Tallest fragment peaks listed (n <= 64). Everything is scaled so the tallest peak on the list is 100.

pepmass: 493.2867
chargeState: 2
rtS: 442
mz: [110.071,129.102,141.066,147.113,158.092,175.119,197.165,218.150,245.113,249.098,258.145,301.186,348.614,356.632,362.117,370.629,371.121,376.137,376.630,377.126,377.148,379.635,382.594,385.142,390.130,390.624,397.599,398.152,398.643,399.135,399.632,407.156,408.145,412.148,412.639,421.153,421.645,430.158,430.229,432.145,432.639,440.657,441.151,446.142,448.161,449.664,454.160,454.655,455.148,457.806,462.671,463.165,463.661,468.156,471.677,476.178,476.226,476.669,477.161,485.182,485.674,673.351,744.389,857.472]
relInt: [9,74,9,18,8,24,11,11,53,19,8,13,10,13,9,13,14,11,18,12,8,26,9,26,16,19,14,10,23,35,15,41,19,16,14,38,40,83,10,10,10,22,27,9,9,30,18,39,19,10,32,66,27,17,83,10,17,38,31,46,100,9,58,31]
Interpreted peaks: 129.102 -> y1-H2O; 744.389 -> y7; 857.472 -> y8; 147.113 -> y1; 301.186 -> y3; 430.229 -> y4; 673.351 -> y6
Interpretation: KIAKDEGPK
Estimated probability: 90%
Formula: C43H76N12O14 | Precursor error: -1.6 ppm | Matched intensity: 13% | Backbone bonds with an ion: 6 of 8 | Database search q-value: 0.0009 | Protein match: ADP/ATP translocase 1 (SLC25A4, P02722) | Residues: 260-268 | Protein's organism: Bos taurus | Observed mass: 984.559 Da | Residues the ladder does not order: K4-D5, G7-P8

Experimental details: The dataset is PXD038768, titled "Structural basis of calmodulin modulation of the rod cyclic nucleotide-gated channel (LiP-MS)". Material from Bos taurus was analysed. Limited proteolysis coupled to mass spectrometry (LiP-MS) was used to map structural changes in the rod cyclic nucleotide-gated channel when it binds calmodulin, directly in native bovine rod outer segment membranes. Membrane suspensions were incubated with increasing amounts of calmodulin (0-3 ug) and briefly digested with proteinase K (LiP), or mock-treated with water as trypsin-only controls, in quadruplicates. Experimental condition: material: rod outer segment membranes. The protease here was trypsin. MS/MS on Orbitrap Exploris 480, fragmentation by HCD.